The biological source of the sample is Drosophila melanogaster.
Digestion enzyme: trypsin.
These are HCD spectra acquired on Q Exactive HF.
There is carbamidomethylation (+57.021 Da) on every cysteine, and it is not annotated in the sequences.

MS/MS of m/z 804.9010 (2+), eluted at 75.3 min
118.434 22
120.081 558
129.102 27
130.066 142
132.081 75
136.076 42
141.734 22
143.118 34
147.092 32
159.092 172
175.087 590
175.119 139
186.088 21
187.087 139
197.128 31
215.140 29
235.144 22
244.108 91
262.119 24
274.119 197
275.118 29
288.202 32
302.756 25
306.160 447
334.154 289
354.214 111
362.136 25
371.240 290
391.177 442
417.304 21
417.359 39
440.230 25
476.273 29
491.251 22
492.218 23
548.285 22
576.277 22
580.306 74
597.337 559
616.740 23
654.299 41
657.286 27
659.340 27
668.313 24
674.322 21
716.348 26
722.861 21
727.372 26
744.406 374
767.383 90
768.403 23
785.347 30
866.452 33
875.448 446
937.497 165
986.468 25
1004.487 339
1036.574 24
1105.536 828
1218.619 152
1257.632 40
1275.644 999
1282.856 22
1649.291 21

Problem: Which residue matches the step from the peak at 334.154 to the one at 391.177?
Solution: The step is 57.023; glycine (G) has residue mass 57.021 and matches it.

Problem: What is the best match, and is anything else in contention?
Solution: FWGLTEMFPEPVR (99%)

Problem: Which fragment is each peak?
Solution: imm F 120.081, imm W 159.092, y_1 175.119, int. PV 197.128, int. LT 215.140, int. WG 244.108, a_2 306.160, b_2 334.154, y_3-NH3 354.214, int. TEM 362.136, y_3 371.240, b_3 391.177, y_5-NH3 580.306, y_5 597.337, b_6-H2O 716.348, y_6-NH3 727.372, y_6 744.406, y_7 875.448, y_8-H2O 986.468, y_8 1004.487, y_9 1105.536, y_10 1218.619, y_11-H2O 1257.632, y_11 1275.644

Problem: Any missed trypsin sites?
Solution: None.

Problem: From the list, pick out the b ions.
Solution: b2 and b3.

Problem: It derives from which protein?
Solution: Mitochondrial import receptor subunit TOM22 homolog (mge, Q9VZL1), residues 56 to 68.

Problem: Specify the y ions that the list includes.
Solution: y1, y3, y5, y6, y7, y8, y9, y10 and y11.